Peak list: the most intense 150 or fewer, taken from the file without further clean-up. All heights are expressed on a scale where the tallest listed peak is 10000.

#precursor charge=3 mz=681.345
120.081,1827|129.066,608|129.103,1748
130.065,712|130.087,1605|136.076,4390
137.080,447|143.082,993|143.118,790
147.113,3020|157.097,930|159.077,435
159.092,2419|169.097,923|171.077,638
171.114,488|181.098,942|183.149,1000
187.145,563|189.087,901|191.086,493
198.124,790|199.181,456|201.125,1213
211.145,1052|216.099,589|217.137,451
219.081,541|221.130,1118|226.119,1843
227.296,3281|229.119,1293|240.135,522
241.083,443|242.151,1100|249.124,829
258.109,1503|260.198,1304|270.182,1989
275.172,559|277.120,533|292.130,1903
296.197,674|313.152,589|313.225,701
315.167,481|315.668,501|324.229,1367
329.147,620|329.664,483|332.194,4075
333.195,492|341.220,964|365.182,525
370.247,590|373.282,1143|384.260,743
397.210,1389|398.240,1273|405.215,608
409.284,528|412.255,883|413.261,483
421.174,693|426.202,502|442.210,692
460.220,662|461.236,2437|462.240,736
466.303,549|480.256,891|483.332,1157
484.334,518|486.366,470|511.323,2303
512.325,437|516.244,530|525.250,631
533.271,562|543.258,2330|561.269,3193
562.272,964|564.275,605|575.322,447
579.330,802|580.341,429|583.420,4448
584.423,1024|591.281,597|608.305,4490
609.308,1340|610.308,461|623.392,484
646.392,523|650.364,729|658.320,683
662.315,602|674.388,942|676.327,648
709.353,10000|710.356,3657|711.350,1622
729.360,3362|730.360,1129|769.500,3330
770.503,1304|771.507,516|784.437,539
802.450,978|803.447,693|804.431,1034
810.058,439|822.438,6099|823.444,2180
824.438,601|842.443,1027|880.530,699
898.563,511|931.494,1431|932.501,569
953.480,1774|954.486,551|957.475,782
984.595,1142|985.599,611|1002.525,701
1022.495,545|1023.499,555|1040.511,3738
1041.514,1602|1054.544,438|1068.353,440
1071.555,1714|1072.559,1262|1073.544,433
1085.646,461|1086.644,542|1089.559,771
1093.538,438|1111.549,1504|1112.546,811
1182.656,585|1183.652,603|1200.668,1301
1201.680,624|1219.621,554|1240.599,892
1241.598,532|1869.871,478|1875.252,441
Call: VGLAGLYQEASMLTFEGQK, probability 99%
Monoisotopic mass: 2041.0190 Da | Explained intensity: 55% | Cleavages seen: 17 of 18 | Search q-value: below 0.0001 | Observed mass: 2041.013 Da | Order not shown by the fragments: V1-G2
What each peak is: 120.081 [imm F]; 129.066 [int. AG]; 129.103 [a2]; 130.087 [y1-NH3]; 136.076 [imm Y]; 137.080 [imm Y isotope]; 143.118 [int. GL-CO]; 147.113 [y1]; 157.097 [b2]; 159.077 [int. AS]; 171.114 [int. GL]; 191.086 [int. SM-CO]; 219.081 [int. SM]; 221.130 [int. TF-CO]; 242.151 [int. GLA]; 249.124 [int. TF]; 258.109 [int. QE]; 270.182 [b3]; 275.172 [y2]; 277.120 [int. FE]; 292.130 [int. YQ]; 313.225 [a4]; 315.167 [y3-NH3]; 329.147 [int. QEA]; 332.194 [y3]; 333.195 [y3 isotope]; 341.220 [b4]; 370.247 [a5]; 398.240 [b5]; 405.215 [int. LYQ]; 421.174 [int. YQE]; 461.236 [y4]; 462.240 [y4 isotope]; 483.332 [a6]; 484.334 [a6 isotope]; 511.323 [b6]; 512.325 [b6 isotope]; 591.281 [y5-NH3]; 608.305 [y5]; 609.308 [y5 isotope]; 610.308 [y5 2nd isotope]; 646.392 [a7]; 674.388 [b7]; 709.353 [y6]; 710.356 [y6 isotope]; 784.437 [b8-H2O]; 802.450 [b8]; 803.447 [b8 isotope]; 804.431 [y7-H2O]; 822.438 [y7]; 823.444 [y7 isotope]; 931.494 [b9]; 932.501 [b9 isotope]; 953.480 [y8]; 954.486 [y8 isotope]; 1002.525 [b10]; 1022.495 [y9-H2O]; 1023.499 [y9-H2O isotope]; 1040.511 [y9]; 1041.514 [y9 isotope]; 1071.555 [b11-H2O]; 1072.559 [b11-H2O isotope]; 1089.559 [b11]; 1093.538 [y10-H2O]; 1111.549 [y10]; 1112.546 [y10 isotope]; 1240.599 [y11]; 1241.598 [y11 isotope]

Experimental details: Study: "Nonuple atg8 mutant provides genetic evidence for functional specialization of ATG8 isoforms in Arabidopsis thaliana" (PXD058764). The sample was obtained from Arabidopsis thaliana. Sample details: strain: Col-0; material: seedlings, 7-day-old; extract: streptavidin pull-down of biotinylated proteins, on-bead trypsin digest. The digesting enzyme was trypsin. The fragmentation method was HCD, and the measurements were made on Orbitrap Exploris 480.